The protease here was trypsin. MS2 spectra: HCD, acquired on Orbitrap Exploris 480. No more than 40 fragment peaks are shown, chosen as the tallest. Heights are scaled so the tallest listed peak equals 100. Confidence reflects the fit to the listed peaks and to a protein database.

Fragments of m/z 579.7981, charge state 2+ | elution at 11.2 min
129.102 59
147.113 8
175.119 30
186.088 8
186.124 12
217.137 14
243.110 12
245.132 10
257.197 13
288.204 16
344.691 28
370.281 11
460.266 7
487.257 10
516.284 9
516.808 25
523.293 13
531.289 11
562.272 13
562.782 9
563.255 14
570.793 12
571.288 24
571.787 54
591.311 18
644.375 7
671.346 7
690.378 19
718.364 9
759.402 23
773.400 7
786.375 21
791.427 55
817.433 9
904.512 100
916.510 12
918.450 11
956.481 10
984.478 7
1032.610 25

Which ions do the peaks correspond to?
y1 +R: 175.119
y3 +RE: 460.266
y5 2+ +VE: 344.691
y8 2+ +GID: 487.257
b2 +AN: 186.088
b3 +G: 243.110
b9: 984.478
y5-NH3: 671.346
y6-NH3: 786.375
y8-NH3: 956.481
prec-H2O 2+: 570.793
prec-NH3 2+: 571.288

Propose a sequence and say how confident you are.
ANGIDVERER
Est. probability: 99%

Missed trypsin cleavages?
The peptide has 1, after R8.

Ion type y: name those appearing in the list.
y1, y3, y5 and y8.

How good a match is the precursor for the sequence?
The calculated m/z comes out at 579.7967, for an error of +2.4 ppm.

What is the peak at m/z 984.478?
What appears at m/z 984.478 is b9, namely the first 9 residues (ANGIDVERE), charge 1+.